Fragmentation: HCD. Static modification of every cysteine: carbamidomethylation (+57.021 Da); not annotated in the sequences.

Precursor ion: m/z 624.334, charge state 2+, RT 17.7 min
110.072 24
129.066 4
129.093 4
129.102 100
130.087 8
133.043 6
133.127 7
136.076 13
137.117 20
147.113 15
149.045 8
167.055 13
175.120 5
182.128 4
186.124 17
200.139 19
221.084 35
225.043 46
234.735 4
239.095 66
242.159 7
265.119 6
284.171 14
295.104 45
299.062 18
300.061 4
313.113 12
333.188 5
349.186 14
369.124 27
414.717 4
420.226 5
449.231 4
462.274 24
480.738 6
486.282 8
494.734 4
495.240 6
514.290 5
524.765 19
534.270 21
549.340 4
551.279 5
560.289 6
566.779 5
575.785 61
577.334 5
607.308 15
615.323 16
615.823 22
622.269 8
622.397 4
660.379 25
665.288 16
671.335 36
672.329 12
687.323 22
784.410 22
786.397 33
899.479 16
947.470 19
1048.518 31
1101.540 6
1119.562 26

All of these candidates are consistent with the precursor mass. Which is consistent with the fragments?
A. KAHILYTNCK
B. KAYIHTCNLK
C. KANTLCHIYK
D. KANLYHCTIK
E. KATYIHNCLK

The answer is E.

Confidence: 99%
Peak identities:
ion	m/z
imm(H)	110.07
y(1)-H2O+	129.10
y(1)-NH3+	130.09
imm(C(cam))	133.04
imm(Y)	136.08
y(1)+	147.11
b(2)-H2O+	182.13
b(2)+	200.14
b(6)-NH3++	349.19
b(7)++	414.72
y(3)+	420.23
b(8)++	494.73
y(8)++	524.77
y(4)+	534.27
a(5)+	549.34
b(9)++	551.28
y(9)++	560.29
b(5)+	577.33
parent-H2O++	615.32
parent-NH3++	615.82
y(5)+	671.34
y(6)+	784.41
y(7)+	947.47
y(8)+	1048.52
b(9)+	1101.54
y(9)+	1119.56